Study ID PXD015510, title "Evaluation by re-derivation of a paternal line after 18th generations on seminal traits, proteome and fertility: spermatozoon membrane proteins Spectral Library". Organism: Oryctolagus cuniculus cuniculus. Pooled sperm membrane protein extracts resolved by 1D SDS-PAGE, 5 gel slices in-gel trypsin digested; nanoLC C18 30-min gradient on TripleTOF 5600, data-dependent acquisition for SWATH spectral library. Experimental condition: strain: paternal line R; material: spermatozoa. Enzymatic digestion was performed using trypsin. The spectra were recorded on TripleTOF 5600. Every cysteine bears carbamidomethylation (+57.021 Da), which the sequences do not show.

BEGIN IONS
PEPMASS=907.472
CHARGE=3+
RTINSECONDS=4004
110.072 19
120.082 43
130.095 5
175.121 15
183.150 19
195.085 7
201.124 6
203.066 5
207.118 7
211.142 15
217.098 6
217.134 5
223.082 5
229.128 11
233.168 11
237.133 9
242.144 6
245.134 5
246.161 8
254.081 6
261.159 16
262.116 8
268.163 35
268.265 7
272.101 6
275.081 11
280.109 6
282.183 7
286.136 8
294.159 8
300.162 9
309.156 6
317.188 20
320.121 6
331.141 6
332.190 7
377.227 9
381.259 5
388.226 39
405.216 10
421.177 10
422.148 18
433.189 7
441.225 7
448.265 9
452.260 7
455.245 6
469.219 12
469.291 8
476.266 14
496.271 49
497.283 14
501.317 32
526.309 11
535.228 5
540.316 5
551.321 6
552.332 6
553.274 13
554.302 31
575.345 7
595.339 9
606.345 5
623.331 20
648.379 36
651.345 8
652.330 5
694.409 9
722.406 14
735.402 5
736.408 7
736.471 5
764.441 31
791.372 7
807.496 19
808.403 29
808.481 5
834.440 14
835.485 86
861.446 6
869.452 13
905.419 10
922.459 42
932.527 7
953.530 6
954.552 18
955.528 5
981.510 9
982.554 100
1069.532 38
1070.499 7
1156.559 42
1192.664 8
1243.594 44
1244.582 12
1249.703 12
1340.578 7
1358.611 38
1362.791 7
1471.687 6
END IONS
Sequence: LFVHGPLAFPLGLDSSFNCFLAAAR [very strong, 99%]
PTMs: only the fixed ones
Elemental formula: C128H190N32O32S
Theoretical neutral mass: 2719.3945 Da
Intensity explained: 67%
Bond coverage: 20 of 24
Residues the ladder does not order: L1-F2, V3-H4, P6-L7
Peaks accounted for: 175.121 y(1)+, 317.188 y(3)+, 388.226 y(4)+, 501.317 y(5)+, 648.379 y(6)+, 808.403 y(7)+, 922.459 y(8)+, 1069.532 y(9)+, 1156.559 y(10)+, 1243.594 y(11)+, 1358.611 y(12)+, 1471.687 y(13)+, 261.159 b(2)+, 497.283 b(4)+, 554.302 b(5)+, 764.441 b(7)+, 835.485 b(8)+, 982.554 b(9)+, 540.316 b(10)++, 1192.664 b(11)+, 1249.703 b(12)+, 1362.791 b(13)+, 229.128 y(2)-NH3+, 300.162 y(3)-NH3+, 791.372 y(7)-NH3+, 905.419 y(8)-NH3+, 233.168 a(2)+, 469.291 a(4)+, 526.309 a(5)+, 954.552 a(9)+, 183.150 internal PL-CO, 195.085 internal HG, 203.066 internal DS, 211.142 internal PL, 237.133 internal VH, 262.116 internal FN, 268.163 internal GPL, 275.081 internal NC, 286.136 internal GLD, 422.148 internal FNC, 441.225 internal FVHG, 535.228 internal NCFL, 110.072 H immonium, 120.082 F immonium